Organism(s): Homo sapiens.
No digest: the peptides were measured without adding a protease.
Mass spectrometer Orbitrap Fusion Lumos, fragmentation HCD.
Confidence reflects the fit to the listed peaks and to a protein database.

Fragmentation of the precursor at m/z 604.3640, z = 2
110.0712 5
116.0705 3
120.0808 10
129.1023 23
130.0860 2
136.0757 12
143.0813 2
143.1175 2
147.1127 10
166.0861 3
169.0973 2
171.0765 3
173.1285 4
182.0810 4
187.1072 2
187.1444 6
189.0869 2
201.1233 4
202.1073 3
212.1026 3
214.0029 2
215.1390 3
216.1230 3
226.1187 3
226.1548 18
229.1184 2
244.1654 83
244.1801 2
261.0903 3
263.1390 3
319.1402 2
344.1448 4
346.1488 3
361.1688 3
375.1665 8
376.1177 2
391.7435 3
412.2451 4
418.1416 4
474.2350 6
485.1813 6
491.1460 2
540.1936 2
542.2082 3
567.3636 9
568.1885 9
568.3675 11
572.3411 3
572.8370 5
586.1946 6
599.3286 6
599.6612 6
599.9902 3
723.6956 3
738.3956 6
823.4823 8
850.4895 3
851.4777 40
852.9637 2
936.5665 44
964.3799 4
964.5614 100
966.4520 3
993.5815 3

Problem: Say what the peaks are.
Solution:
y1 +K: 147.1127
y2 +P: 244.1654
y8: 993.5815
b2 +TI: 215.1390
b6: 738.3956
b7 +L: 851.4777
b8 +I: 964.5614
y1-H2O: 129.1023
y1-NH3: 130.0860
y2-H2O: 226.1548
a2: 187.1444
a7: 823.4823
a8: 936.5665
imm. F: 120.0808
imm. Y: 136.0757

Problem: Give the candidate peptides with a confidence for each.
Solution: TIFRGYLIPK
Estimated confidence: very high
Other possibilities: nothing close